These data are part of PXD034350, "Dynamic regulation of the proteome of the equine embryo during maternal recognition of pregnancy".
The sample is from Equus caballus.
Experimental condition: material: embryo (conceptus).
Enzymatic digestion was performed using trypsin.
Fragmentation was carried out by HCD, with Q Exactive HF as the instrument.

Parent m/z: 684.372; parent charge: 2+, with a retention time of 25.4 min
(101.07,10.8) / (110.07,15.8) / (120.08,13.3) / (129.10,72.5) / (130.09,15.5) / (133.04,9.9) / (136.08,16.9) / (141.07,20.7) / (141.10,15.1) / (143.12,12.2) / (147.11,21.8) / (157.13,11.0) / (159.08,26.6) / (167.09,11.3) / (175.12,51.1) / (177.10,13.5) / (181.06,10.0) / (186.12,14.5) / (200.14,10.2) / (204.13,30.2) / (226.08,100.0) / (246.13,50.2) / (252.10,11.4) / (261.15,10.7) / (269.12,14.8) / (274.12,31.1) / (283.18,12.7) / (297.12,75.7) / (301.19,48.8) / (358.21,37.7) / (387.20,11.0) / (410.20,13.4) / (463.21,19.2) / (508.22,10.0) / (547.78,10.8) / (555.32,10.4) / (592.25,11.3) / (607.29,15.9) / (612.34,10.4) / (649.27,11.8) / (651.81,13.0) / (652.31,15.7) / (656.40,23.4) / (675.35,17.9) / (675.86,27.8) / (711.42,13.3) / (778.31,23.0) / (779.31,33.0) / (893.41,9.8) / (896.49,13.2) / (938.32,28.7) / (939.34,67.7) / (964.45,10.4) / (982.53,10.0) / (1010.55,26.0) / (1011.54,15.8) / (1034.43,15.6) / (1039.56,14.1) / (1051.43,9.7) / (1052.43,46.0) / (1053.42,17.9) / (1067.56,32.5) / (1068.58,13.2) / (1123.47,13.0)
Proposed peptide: unidentified
Observed mass: 1366.729 Da